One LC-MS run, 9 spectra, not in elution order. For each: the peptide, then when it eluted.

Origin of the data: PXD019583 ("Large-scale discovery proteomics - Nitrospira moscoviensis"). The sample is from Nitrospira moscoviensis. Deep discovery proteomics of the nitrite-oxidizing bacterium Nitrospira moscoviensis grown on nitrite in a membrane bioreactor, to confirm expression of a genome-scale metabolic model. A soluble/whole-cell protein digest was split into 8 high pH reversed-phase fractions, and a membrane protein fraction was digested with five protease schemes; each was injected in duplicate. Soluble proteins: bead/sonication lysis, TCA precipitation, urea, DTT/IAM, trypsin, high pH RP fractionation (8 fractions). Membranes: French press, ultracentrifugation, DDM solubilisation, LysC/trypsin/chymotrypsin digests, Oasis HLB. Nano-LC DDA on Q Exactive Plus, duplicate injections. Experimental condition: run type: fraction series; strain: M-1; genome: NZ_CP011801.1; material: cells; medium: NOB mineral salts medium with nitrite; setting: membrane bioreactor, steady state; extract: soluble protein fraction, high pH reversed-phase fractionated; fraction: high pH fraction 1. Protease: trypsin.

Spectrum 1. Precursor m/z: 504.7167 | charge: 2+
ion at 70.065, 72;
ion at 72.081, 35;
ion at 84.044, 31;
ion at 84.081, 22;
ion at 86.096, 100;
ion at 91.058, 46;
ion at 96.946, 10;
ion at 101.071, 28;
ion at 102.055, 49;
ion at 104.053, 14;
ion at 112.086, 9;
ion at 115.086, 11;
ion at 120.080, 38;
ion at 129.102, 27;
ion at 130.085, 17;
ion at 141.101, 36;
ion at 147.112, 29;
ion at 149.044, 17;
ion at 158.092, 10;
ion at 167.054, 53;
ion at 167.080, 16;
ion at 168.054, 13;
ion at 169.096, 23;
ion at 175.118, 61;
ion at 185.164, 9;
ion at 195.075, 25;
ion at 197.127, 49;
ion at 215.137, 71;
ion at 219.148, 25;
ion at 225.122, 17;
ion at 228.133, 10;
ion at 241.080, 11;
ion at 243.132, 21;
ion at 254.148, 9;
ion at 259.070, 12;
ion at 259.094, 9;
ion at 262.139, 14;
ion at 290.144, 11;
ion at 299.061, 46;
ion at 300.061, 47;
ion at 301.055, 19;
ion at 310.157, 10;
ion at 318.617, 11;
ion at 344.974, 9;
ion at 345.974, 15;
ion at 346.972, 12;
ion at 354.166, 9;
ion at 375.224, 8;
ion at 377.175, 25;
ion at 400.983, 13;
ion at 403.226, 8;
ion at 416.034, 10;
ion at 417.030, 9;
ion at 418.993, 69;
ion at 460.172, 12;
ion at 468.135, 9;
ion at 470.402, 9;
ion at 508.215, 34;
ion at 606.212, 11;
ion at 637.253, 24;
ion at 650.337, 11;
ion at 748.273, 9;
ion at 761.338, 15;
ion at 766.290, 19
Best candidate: ELEEMSDR
Probability: 0.99
Labelled peaks:
m/z 84.04: E-H2O immonium
m/z 86.10: L/I immonium
m/z 102.06: a1
m/z 104.05: M immonium
m/z 112.09: R-NH3 immonium
m/z 158.09: y1-NH3
m/z 175.12: y1
m/z 215.14: a2
m/z 225.12: b2-H2O
m/z 243.13: b2
m/z 290.14: y2
m/z 354.17: b3-H2O
m/z 377.18: y3
m/z 508.22: y4
m/z 637.25: y5
m/z 766.29: y6
Elution time: 21.5 minutes

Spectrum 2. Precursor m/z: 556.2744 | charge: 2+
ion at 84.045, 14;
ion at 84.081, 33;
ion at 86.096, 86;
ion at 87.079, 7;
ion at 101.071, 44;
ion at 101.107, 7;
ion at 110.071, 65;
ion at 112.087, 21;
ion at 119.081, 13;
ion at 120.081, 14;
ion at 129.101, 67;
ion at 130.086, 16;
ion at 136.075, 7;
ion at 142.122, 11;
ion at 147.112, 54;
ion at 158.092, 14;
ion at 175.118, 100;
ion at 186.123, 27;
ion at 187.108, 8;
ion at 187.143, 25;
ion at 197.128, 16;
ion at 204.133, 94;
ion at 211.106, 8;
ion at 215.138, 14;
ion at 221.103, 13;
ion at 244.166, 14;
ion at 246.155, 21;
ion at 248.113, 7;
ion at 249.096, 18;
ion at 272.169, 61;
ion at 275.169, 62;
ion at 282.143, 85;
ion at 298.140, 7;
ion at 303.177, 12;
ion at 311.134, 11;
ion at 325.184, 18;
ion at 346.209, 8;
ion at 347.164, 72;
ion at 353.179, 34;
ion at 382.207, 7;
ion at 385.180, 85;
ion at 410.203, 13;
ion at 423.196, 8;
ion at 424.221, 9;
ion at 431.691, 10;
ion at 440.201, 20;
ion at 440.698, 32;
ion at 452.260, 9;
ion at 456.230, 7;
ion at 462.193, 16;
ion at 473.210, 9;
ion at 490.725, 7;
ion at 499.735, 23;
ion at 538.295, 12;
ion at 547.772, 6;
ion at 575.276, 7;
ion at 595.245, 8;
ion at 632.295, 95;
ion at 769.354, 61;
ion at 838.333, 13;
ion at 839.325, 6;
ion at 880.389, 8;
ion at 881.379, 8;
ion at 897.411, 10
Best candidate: ITQHGLDGDR
Probability: 0.99
Labelled peaks:
m/z 84.05: Q-NH3 immonium
m/z 86.10: L/I immonium
m/z 101.07: Q immonium
m/z 110.07: H immonium
m/z 112.09: R-NH3 immonium
m/z 158.09: y1-NH3
m/z 175.12: y1
m/z 187.14: a2
m/z 197.13: b2-H2O
m/z 215.14: b2
m/z 325.18: b3-H2O
m/z 347.16: y3
m/z 385.18: y7²⁺
m/z 423.20: internal HGLD
m/z 440.20: y8-H2O²⁺
m/z 440.70: y8-NH3²⁺
m/z 462.19: y4
m/z 490.73: y9-H2O²⁺
m/z 499.74: y9²⁺
m/z 575.28: y5
m/z 632.30: y6
m/z 769.35: y7
m/z 880.39: y8-NH3
m/z 897.41: y8
Elution time: 10.7 minutes

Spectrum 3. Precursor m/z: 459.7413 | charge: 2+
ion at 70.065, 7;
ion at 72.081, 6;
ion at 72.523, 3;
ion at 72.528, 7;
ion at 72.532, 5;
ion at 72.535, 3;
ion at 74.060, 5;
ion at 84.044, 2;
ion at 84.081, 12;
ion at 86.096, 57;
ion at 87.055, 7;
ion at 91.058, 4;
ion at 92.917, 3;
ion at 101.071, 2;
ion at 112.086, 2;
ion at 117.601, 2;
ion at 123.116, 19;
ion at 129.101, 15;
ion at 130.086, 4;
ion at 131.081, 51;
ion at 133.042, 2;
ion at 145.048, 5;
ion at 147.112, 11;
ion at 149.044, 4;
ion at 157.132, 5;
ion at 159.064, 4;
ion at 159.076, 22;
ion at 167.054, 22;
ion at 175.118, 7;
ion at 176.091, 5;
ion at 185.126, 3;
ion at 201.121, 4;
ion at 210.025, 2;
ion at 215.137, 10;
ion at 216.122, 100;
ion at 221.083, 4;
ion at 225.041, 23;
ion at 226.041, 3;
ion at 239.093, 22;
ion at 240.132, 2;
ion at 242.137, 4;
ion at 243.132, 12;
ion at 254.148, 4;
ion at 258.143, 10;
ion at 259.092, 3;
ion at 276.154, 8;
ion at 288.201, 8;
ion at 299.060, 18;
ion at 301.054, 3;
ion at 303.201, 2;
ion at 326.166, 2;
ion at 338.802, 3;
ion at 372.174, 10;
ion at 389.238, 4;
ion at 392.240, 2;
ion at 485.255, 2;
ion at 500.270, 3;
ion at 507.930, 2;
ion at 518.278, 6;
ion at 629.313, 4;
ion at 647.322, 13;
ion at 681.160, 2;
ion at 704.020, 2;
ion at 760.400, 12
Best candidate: SALEEIEK
Probability: 0.99
Labelled peaks:
m/z 84.04: E-H2O immonium
m/z 84.08: K-NH3 immonium
m/z 86.10: L/I immonium
m/z 129.10: y1-H2O
m/z 130.09: y1-NH3
m/z 131.08: a2
m/z 147.11: y1
m/z 159.08: b2
m/z 254.15: b3-H2O
m/z 258.14: y2-H2O
m/z 276.15: y2
m/z 372.17: internal LEE
m/z 389.24: y3
m/z 485.26: internal LEEI
m/z 500.27: y4-H2O
m/z 518.28: y4
m/z 629.31: y5-H2O
m/z 647.32: y5
m/z 760.40: y6
Elution time: 29.3 minutes

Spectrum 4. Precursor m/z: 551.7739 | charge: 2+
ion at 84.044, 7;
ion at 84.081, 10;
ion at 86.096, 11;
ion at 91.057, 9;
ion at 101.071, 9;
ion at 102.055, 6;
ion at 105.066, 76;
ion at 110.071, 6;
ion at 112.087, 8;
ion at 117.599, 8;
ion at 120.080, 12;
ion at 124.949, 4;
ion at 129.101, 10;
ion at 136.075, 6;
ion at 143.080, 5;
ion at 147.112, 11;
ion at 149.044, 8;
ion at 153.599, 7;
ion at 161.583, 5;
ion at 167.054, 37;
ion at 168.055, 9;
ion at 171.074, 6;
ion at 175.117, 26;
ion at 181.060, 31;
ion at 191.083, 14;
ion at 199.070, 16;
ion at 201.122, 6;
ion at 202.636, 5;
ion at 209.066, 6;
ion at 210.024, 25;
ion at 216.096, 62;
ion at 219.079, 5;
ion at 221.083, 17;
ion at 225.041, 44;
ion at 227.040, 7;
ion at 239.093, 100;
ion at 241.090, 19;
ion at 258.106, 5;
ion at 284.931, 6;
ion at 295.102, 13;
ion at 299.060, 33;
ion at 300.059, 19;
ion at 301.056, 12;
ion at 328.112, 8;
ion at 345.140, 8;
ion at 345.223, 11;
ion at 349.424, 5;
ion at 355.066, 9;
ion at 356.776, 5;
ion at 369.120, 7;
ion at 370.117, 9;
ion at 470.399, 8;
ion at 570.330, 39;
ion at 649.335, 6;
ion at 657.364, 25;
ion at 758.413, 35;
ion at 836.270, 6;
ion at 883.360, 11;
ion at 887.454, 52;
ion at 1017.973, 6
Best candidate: SQETSPQGLR
Probability: 0.99
Labelled peaks:
m/z 84.04: E-H2O immonium
m/z 86.10: L/I immonium
m/z 101.07: Q immonium
m/z 102.06: E immonium
m/z 112.09: R-NH3 immonium
m/z 175.12: y1
m/z 199.07: b2-NH3
m/z 216.10: b2
m/z 328.11: b3-NH3
m/z 345.14: b3
m/z 345.22: y3
m/z 570.33: y5
m/z 657.36: y6
m/z 758.41: y7
m/z 887.45: y8
Elution time: 15.1 minutes

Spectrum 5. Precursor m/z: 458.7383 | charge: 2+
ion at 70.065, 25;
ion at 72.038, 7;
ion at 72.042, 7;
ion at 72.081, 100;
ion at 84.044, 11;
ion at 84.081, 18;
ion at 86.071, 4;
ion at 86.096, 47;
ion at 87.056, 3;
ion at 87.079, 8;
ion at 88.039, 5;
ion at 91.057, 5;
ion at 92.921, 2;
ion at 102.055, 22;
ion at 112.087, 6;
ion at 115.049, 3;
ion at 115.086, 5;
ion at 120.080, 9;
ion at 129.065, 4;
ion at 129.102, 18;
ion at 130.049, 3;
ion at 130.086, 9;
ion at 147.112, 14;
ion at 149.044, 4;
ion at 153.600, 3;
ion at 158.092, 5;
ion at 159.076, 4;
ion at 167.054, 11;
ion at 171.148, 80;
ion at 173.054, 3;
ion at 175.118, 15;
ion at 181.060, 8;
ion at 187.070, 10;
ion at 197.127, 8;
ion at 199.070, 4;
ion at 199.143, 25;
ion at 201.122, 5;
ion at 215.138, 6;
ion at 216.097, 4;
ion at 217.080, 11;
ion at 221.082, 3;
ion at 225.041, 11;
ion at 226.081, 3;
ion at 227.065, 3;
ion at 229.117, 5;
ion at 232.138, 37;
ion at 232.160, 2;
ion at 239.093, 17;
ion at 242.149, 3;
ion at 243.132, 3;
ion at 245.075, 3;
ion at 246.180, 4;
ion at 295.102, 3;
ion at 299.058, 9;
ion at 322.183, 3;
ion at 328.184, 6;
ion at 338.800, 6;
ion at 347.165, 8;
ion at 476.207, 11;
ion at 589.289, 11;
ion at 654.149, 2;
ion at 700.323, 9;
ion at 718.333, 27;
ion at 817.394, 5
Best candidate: VVEIEDGR
Probability: 0.99
Labelled peaks:
m/z 72.08: V immonium
m/z 84.04: E-H2O immonium
m/z 86.10: L/I immonium
m/z 88.04: D immonium
m/z 102.06: E immonium
m/z 112.09: R-NH3 immonium
m/z 158.09: y1-NH3
m/z 171.15: a2
m/z 173.05: internal DG
m/z 175.12: y1
m/z 199.14: b2
m/z 201.12: internal VE-CO
m/z 215.14: internal EI-CO
m/z 217.08: internal ED-CO
m/z 227.07: internal ED-H2O
m/z 229.12: internal VE
m/z 232.14: y2
m/z 243.13: internal EI
m/z 245.08: internal ED
m/z 328.18: b3
m/z 347.17: y3
m/z 476.21: y4
m/z 589.29: y5
m/z 700.32: y6-H2O
m/z 718.33: y6
m/z 817.39: y7
Elution time: 20.1 minutes

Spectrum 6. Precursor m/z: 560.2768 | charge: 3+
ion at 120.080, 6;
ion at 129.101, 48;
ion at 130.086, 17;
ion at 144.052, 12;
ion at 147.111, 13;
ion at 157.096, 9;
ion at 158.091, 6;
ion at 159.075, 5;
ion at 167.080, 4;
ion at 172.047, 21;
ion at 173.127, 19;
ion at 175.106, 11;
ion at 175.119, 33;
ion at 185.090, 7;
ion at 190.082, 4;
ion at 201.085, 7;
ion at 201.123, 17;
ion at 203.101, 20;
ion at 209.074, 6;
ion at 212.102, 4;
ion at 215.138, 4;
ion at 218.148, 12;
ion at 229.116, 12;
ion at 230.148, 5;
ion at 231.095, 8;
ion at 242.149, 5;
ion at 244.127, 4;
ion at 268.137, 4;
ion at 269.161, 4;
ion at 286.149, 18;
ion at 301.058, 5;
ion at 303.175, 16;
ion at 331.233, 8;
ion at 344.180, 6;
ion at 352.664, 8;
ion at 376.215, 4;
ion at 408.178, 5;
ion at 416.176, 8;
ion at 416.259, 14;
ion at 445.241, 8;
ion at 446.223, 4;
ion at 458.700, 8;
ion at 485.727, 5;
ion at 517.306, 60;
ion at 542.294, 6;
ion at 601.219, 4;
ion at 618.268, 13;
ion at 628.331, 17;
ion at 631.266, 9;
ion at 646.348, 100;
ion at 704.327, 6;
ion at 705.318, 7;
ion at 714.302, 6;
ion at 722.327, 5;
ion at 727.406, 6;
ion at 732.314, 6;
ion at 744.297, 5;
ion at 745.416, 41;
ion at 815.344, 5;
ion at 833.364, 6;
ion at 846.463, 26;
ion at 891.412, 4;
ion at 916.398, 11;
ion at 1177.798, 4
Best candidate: TTKDGDSQTVETLQR
Probability: 0.99
Labelled peaks:
m/z 157.10: b3-H2O²⁺
m/z 158.09: y1-NH3
m/z 173.13: internal TV-CO
m/z 175.11: a2
m/z 175.12: y1
m/z 185.09: b2-H2O
m/z 201.12: internal TV
m/z 203.10: b2
m/z 215.14: internal TL
m/z 229.12: internal VE
m/z 230.15: internal TK
m/z 231.10: internal ET
m/z 242.15: internal LQ
m/z 244.13: internal KD
m/z 286.15: y2-NH3
m/z 303.18: y2
m/z 344.18: internal ETL
m/z 408.18: b8-H2O²⁺
m/z 416.18: internal KDGD
m/z 416.26: y3
m/z 446.22: b4
m/z 458.70: b9-H2O²⁺
m/z 517.31: y4
m/z 618.27: b6
m/z 646.35: y5
m/z 727.41: y6-H2O
m/z 745.42: y6
m/z 815.34: b8-H2O
m/z 833.36: b8
m/z 846.46: y7
m/z 916.40: b9-H2O
Elution time: 21.0 minutes

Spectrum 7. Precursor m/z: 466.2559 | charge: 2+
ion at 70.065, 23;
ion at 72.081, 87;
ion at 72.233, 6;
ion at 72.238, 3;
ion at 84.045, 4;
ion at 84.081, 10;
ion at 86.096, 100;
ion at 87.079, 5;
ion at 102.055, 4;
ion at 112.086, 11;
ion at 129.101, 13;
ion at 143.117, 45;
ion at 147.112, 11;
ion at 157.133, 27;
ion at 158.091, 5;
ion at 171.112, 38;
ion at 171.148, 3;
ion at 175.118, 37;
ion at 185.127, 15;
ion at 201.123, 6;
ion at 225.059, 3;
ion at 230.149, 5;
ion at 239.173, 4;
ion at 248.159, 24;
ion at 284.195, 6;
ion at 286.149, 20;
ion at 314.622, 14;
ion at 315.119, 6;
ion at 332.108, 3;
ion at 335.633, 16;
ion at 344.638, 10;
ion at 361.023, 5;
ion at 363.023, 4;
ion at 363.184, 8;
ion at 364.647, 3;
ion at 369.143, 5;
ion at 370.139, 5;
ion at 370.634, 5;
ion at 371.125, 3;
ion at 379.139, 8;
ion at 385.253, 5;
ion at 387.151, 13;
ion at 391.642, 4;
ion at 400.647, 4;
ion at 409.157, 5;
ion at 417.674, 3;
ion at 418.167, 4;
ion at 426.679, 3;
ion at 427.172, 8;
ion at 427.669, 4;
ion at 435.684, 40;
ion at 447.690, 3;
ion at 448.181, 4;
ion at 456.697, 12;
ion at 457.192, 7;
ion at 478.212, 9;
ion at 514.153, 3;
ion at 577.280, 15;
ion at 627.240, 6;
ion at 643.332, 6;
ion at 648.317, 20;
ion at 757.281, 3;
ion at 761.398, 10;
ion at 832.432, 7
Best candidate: VALAVDDTK
Probability: 0.99
Labelled peaks:
m/z 72.08: V immonium
m/z 84.08: K-NH3 immonium
m/z 86.10: L/I immonium
m/z 129.10: y1-H2O
m/z 143.12: a2
m/z 147.11: y1
m/z 157.13: internal AL-CO
m/z 171.11: b2
m/z 185.13: internal AL
m/z 230.15: y2-H2O
m/z 248.16: y2
m/z 284.20: b3
m/z 332.11: internal DDT
m/z 363.18: y3
m/z 478.21: y4
m/z 577.28: y5
m/z 648.32: y6
m/z 761.40: y7
m/z 832.43: y8
Elution time: 23.3 minutes

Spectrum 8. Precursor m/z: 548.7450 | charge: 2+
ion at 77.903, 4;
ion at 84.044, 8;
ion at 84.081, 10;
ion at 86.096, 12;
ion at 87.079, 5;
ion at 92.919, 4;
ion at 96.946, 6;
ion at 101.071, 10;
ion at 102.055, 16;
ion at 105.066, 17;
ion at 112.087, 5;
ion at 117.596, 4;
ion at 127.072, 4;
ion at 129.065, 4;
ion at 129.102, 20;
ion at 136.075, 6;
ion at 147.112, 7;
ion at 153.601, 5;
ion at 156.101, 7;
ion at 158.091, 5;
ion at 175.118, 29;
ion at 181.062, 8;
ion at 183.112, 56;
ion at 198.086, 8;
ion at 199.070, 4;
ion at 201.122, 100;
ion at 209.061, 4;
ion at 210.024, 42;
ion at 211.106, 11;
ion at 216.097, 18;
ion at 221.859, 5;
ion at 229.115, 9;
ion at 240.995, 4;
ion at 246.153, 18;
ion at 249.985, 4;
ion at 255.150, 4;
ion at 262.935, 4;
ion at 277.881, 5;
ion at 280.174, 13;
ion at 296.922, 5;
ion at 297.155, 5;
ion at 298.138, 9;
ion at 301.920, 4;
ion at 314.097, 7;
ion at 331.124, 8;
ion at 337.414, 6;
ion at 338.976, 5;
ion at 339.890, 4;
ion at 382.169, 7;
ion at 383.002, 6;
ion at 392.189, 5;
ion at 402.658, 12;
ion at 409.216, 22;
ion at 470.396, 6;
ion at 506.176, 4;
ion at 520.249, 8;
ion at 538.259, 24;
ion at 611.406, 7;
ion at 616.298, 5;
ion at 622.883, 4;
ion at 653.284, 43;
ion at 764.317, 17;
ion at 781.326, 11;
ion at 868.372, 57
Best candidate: EVSQDEYAR
Probability: 0.99
Labelled peaks:
m/z 84.04: E-H2O immonium
m/z 101.07: Q immonium
m/z 102.06: a1
m/z 112.09: R-NH3 immonium
m/z 136.08: Y immonium
m/z 158.09: y1-NH3
m/z 175.12: y1
m/z 198.09: internal SQ-H2O
m/z 201.12: a2
m/z 211.11: b2-H2O
m/z 216.10: internal SQ
m/z 229.12: b2
m/z 246.15: y2
m/z 298.14: b3-H2O
m/z 331.12: internal SQD
m/z 382.17: y6-H2O²⁺
m/z 392.19: y3-NH3
m/z 409.22: y3
m/z 520.25: y4-H2O
m/z 538.26: y4
m/z 653.28: y5
m/z 764.32: y6-NH3
m/z 868.37: y7
Elution time: 15.6 minutes

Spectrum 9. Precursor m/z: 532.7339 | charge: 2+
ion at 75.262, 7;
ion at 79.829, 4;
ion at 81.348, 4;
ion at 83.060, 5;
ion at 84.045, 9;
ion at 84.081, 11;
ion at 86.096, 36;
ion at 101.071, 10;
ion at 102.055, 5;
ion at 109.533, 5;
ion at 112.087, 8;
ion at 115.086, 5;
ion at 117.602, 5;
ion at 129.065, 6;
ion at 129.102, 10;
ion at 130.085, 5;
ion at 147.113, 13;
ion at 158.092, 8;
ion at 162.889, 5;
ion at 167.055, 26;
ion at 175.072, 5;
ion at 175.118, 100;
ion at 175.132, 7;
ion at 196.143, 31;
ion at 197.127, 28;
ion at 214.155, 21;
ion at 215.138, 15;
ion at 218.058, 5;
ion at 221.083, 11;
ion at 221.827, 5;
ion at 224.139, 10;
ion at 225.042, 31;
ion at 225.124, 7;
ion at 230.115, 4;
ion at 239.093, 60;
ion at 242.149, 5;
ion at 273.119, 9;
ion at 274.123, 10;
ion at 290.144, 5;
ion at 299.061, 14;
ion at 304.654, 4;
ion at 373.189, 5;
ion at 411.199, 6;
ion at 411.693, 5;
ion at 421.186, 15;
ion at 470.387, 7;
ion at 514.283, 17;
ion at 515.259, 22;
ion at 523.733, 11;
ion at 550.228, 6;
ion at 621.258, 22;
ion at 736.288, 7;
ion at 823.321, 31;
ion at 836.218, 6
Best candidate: QLSDAEMDR
Probability: 0.99
Labelled peaks:
m/z 84.05: E-H2O immonium
m/z 86.10: L/I immonium
m/z 101.07: a1
m/z 102.06: E immonium
m/z 112.09: R-NH3 immonium
m/z 158.09: y1-NH3
m/z 175.12: y1
m/z 214.16: a2
m/z 224.14: b2-H2O
m/z 225.12: b2-NH3
m/z 242.15: b2
m/z 273.12: y2-NH3
m/z 290.14: y2
m/z 421.19: y3
m/z 523.73: p-H2O²⁺
m/z 550.23: y4
m/z 621.26: y5
m/z 736.29: y6
m/z 823.32: y7
Elution time: 21.7 minutes